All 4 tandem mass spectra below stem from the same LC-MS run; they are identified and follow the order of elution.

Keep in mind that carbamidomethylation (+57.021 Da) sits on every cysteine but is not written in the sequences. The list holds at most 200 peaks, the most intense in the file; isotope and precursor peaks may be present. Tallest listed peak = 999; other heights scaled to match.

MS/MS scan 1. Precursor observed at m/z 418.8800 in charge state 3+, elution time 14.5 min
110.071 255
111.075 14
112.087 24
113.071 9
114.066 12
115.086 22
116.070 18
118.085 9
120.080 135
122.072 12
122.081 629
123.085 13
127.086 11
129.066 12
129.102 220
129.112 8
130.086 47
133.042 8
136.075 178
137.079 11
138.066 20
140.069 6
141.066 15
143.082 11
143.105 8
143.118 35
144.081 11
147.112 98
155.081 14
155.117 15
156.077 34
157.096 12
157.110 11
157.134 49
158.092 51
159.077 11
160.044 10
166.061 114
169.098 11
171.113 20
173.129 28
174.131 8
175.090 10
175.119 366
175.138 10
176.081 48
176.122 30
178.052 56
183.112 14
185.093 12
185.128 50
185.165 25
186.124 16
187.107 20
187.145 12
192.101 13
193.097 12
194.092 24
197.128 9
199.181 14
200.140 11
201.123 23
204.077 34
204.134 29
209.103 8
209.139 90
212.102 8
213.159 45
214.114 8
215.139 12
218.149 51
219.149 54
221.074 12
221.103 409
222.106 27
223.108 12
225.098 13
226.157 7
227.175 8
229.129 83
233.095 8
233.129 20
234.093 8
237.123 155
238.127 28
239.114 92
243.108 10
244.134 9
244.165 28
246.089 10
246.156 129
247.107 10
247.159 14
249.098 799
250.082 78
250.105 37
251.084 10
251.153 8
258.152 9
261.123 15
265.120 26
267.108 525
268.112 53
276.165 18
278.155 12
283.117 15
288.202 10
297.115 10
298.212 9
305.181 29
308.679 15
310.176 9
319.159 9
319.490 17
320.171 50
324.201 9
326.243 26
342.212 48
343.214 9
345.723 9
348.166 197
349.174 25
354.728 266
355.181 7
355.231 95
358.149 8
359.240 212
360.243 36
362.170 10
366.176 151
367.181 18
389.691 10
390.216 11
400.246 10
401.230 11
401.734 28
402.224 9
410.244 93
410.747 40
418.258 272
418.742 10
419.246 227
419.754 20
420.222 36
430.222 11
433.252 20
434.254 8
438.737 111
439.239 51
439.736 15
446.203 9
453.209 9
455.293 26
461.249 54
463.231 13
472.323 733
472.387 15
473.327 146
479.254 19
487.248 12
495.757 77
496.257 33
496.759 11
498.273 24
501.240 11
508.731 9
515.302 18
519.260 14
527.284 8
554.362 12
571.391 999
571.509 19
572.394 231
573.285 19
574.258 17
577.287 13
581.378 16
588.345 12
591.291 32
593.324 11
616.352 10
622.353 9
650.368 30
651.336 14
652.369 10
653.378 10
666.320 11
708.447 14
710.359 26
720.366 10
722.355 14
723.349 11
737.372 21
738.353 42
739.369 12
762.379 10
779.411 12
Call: TYNPYTPSRR
ID confidence: highly likely
Molecular formula: C55H83N17O17 | Monoisotopic mass: 1253.6153 Da | Backbone bonds with an ion: 7 of 9 | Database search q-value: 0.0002
Fragment assignments: 112.087 -> imm(R-NH3), 129.112 -> imm(R), 136.075 -> imm(Y), 137.079 -> imm(Y) isotope, 157.110 -> y1-H2O, 158.092 -> y1-NH3, 175.119 -> y1, 176.122 -> y1 isotope, 237.123 -> a2, 238.127 -> a2 isotope, 247.107 -> b2-H2O, 258.152 -> y4 2+, 265.120 -> b2, 308.679 -> y5 2+, 430.222 -> y7-NH3 2+, 438.737 -> y7 2+, 439.239 -> y7 2+ isotope, 487.248 -> y8-NH3 2+, 495.757 -> y8 2+, 496.257 -> y8 2+ isotope, 496.759 -> y8 2+ 2nd isotope, 498.273 -> y4-NH3, 515.302 -> y4, 577.287 -> y9 2+, 616.352 -> y5, 762.379 -> y6-NH3, 779.411 -> y6

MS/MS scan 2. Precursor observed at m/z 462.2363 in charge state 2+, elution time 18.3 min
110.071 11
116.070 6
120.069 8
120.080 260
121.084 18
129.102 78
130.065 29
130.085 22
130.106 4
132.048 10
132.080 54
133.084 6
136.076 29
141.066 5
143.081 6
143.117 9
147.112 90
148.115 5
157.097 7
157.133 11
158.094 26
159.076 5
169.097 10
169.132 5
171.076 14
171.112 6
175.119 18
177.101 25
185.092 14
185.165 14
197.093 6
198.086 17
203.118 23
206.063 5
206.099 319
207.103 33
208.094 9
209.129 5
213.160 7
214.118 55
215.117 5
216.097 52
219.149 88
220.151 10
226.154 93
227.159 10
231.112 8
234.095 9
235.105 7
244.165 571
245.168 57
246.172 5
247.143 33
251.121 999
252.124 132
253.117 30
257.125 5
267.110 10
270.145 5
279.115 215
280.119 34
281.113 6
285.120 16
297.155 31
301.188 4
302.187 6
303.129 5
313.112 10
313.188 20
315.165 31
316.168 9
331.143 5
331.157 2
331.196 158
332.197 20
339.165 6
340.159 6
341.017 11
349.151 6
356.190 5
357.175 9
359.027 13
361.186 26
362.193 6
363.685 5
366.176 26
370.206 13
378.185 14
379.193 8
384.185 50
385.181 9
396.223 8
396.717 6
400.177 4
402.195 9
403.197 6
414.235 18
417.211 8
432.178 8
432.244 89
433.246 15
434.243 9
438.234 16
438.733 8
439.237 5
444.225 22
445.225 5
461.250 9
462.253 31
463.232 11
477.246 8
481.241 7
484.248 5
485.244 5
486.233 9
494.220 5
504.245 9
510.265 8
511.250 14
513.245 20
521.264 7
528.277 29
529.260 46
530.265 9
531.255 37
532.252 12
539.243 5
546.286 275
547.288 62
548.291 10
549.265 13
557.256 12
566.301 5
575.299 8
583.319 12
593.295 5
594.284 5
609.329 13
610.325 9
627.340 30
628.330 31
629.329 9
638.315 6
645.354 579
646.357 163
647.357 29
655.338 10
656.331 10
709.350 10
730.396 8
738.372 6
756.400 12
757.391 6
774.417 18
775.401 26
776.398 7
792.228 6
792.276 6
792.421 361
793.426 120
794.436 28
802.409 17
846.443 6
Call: MFVNTSPK
ID confidence: almost certain
Molecular formula: C41H66N10O12S | Monoisotopic mass: 922.4582 Da | Backbone bonds with an ion: 7 of 7 | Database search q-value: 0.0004
Fragment assignments: 120.080 -> imm(F), 121.084 -> imm(F) isotope, 129.102 -> y1-H2O, 130.085 -> y1-NH3, 130.106 -> y1-H2O isotope, 147.112 -> y1, 148.115 -> y1 isotope, 157.097 -> int SP-CO, 185.092 -> int SP, 198.086 -> int NT-H2O, 214.118 -> int VN, 216.097 -> int NT, 219.149 -> int FV-CO, 220.151 -> int FV-CO isotope, 226.154 -> y2-H2O, 227.159 -> y2-H2O isotope, 244.165 -> y2, 245.168 -> y2 isotope, 246.172 -> y2 2nd isotope, 247.143 -> int FV, 251.121 -> a2, 252.124 -> a2 isotope, 279.115 -> b2, 280.119 -> b2 isotope, 285.120 -> int NTS-H2O, 297.155 -> int VNT-H2O, 303.129 -> int NTS, 313.188 -> y3-H2O, 315.165 -> int VNT, 316.168 -> int VNT isotope, 331.196 -> y3, 332.197 -> y3 isotope, 361.186 -> int FVN, 362.193 -> int FVN isotope, 378.185 -> b3, 396.717 -> y7 2+, 402.195 -> int VNTS, 414.235 -> y4-H2O, 432.244 -> y4, 433.246 -> y4 isotope, 528.277 -> y5-H2O, 529.260 -> y5-NH3, 530.265 -> y5-NH3 isotope, 546.286 -> y5, 547.288 -> y5 isotope, 548.291 -> y5 2nd isotope, 627.340 -> y6-H2O, 628.330 -> y6-NH3, 629.329 -> y6-NH3 isotope, 645.354 -> y6, 646.357 -> y6 isotope, 647.357 -> y6 2nd isotope, 774.417 -> y7-H2O, 775.401 -> y7-NH3, 776.398 -> y7-NH3 isotope, 792.421 -> y7, 793.426 -> y7 isotope, 794.436 -> y7 2nd isotope

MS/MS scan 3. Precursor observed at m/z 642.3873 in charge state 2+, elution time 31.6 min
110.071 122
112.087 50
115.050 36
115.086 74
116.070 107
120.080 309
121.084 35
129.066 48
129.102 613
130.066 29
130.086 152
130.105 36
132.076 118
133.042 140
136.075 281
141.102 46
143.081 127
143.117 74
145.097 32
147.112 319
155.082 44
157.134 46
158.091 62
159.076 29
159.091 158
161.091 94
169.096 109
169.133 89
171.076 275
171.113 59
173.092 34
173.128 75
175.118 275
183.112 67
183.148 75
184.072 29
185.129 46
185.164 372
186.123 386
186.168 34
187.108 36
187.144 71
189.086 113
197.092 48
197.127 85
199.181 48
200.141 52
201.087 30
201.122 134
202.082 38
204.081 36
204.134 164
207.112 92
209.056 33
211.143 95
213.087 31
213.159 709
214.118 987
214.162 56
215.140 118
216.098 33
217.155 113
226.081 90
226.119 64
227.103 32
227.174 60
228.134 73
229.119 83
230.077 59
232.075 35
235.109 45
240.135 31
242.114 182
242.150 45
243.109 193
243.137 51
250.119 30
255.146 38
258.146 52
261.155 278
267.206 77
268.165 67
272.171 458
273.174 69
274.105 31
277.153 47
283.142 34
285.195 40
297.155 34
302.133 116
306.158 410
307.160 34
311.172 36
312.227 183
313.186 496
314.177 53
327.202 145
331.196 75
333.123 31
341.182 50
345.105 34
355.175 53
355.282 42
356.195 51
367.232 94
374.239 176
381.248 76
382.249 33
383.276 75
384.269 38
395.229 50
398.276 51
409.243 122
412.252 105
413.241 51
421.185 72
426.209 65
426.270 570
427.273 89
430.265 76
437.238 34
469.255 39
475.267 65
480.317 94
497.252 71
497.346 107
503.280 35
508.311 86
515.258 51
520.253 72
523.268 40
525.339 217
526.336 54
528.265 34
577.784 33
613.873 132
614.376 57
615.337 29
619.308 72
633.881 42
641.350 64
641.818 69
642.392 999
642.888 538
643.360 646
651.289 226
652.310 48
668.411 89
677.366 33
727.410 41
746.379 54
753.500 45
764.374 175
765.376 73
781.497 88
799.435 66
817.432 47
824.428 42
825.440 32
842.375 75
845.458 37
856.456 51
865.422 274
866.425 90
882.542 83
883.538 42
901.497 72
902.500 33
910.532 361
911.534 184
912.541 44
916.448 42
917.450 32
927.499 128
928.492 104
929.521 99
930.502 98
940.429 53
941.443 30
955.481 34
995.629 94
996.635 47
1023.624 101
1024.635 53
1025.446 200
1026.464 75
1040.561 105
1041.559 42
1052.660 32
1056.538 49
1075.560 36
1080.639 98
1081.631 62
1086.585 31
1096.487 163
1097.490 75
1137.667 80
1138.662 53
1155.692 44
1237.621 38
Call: RLIPSTLELGGK
ID confidence: highly likely
Molecular formula: C57H102N16O17 | Monoisotopic mass: 1282.7609 Da | Backbone bonds with an ion: 7 of 11 | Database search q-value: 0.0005
Fragment assignments: 112.087 -> imm(R-NH3), 129.102 -> y1-H2O, 130.086 -> y1-NH3, 130.105 -> y1-H2O isotope, 147.112 -> y1, 186.123 -> y2-H2O, 187.108 -> y2-NH3, 204.134 -> y2, 261.155 -> y3, 355.282 -> a3, 374.239 -> y4, 383.276 -> b3, 503.280 -> y5, 668.411 -> b6, 753.500 -> a7, 781.497 -> b7, 882.542 -> a8, 883.538 -> a8 isotope, 901.497 -> y9, 902.500 -> y9 isotope, 910.532 -> b8, 911.534 -> b8 isotope, 912.541 -> b8 2nd isotope, 995.629 -> a9, 996.635 -> a9 isotope, 1023.624 -> b9, 1024.635 -> b9 isotope, 1080.639 -> b10, 1137.667 -> b11, 1138.662 -> b11 isotope
Another precursor seems to contribute: NQIAELVGADPR (2+, m/z 641.84): 175.118 -> y1, 243.109 -> b2, 272.171 -> y2, 356.195 -> b3, 515.258 -> y5, 727.410 -> y7, 825.440 -> b8, 856.456 -> y8

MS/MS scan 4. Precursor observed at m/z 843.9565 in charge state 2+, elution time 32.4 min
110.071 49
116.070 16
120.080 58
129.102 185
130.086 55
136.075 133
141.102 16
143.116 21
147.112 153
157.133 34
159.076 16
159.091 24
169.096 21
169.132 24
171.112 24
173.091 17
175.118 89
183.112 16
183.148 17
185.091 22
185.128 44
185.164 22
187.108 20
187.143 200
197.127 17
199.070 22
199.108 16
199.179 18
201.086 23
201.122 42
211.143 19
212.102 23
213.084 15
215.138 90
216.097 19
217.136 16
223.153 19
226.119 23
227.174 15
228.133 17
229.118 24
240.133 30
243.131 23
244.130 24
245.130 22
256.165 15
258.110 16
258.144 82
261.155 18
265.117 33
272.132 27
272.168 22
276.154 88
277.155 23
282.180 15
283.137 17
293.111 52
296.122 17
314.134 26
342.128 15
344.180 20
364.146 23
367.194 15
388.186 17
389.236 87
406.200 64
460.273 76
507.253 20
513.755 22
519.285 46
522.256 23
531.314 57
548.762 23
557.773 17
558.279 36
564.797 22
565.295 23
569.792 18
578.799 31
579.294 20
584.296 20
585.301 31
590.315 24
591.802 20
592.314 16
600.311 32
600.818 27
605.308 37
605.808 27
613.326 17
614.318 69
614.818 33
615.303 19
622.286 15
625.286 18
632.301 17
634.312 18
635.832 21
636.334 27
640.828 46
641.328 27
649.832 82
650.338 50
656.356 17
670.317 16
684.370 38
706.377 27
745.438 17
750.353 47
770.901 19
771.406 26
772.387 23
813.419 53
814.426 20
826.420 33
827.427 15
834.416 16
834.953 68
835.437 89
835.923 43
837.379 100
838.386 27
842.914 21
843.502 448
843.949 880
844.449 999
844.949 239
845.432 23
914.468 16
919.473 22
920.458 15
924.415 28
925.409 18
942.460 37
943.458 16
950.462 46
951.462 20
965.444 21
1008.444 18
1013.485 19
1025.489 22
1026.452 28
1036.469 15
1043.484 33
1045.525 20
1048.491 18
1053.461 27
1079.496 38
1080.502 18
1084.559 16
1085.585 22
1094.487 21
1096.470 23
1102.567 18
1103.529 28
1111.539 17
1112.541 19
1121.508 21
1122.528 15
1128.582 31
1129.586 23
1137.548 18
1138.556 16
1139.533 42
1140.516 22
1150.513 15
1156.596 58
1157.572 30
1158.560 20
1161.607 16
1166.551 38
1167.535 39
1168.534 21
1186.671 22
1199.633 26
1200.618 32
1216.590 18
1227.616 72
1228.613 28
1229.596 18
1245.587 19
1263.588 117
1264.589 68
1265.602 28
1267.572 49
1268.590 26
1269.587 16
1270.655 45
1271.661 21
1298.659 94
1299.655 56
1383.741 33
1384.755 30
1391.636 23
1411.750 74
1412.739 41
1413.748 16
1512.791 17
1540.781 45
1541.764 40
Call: RDNAKVEETLAALEK
ID confidence: almost certain
Molecular formula: C71H123N21O26 | Monoisotopic mass: 1685.8948 Da | Backbone bonds with an ion: 11 of 14 | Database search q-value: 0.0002
Fragment assignments: 129.102 -> y1-H2O, 130.086 -> y1-NH3, 147.112 -> y1, 256.165 -> int LAA, 258.144 -> y2-H2O, 272.132 -> b2, 276.154 -> y2, 277.155 -> y2 isotope, 344.180 -> int ETL, 389.236 -> y3, 460.273 -> y4, 522.256 -> b9 2+, 531.314 -> y5, 569.792 -> b10-H2O 2+, 578.799 -> b10 2+, 585.301 -> b5, 605.308 -> b11-H2O 2+, 605.808 -> b11-H2O 2+ isotope, 614.318 -> b11 2+, 614.818 -> b11 2+ isotope, 640.828 -> b12-H2O 2+, 641.328 -> b12-H2O 2+ isotope, 649.832 -> b12 2+, 650.338 -> b12 2+ isotope, 684.370 -> b6, 706.377 -> b13 2+, 745.438 -> y7, 770.901 -> b14 2+, 771.406 -> b14 2+ isotope, 813.419 -> b7, 814.426 -> b7 isotope, 834.953 -> precursor-H2O 2+, 835.437 -> precursor-NH3 2+, 843.949 -> precursor 2+, 844.449 -> precursor 2+ isotope, 844.949 -> precursor 2+ 2nd isotope, 914.468 -> a8, 942.460 -> b8, 943.458 -> b8 isotope, 1025.489 -> b9-H2O, 1043.484 -> b9, 1085.585 -> y10-NH3, 1156.596 -> b10, 1199.633 -> a11, 1227.616 -> b11, 1228.613 -> b11 isotope, 1298.659 -> b12, 1299.655 -> b12 isotope, 1383.741 -> a13, 1384.755 -> a13 isotope, 1411.750 -> b13, 1512.791 -> y14-H2O, 1540.781 -> b14

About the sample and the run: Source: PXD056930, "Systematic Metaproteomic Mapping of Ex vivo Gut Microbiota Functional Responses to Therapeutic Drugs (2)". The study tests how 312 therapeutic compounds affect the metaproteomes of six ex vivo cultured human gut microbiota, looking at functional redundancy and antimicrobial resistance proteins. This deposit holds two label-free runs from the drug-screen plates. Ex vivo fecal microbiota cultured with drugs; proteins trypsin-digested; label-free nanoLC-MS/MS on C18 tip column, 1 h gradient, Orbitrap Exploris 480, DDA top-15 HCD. Experimental condition: organism: human gut metagenome; material: feces (ex vivo cultured gut microbiota). The proteins had been digested by trypsin. These are HCD spectra acquired on Orbitrap Exploris 480.